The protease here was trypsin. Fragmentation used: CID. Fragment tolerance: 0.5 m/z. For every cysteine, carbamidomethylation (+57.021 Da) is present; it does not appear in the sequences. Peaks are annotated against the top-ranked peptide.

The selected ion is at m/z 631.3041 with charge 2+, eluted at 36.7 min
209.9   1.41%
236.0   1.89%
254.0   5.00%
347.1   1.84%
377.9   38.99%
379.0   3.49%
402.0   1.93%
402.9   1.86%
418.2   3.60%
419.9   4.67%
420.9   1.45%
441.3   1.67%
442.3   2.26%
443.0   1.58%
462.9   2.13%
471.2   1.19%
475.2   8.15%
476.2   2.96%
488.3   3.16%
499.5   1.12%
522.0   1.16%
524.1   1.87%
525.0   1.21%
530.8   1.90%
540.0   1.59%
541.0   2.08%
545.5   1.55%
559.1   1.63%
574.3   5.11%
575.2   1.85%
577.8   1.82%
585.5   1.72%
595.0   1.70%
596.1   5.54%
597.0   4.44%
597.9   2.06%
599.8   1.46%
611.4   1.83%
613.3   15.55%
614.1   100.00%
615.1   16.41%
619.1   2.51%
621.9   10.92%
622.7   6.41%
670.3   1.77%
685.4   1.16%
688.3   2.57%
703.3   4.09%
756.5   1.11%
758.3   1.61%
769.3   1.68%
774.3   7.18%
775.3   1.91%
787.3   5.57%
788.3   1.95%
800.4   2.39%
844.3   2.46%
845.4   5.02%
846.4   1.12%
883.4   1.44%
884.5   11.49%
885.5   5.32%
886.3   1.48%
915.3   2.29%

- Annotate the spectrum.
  [(418.2, "y4"), (475.2, "y5 +G"), (574.3, "y6 +V"), (703.3, "y7 +E"), (774.3, "y8 +A"), (845.4, "y9 +A"), (488.3, "b5"), (688.3, "b7 +AE"), (787.3, "b8 +V"), (844.3, "b9 +G"), (476.2, "y5 13C"), (575.2, "y6 13C"), (775.3, "y8 13C"), (788.3, "b8 13C"), (846.4, "y9 13C")]

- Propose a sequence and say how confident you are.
  TSDLAAEVGADGR [very high, 99%]

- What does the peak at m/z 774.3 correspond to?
  The peak at m/z 774.3 belongs to y8, i.e. the last 8 residues (AEVGADGR), charge 1+.

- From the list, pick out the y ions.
  y4, y5, y6, y7, y8 and y9.

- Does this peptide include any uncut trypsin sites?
  It has none.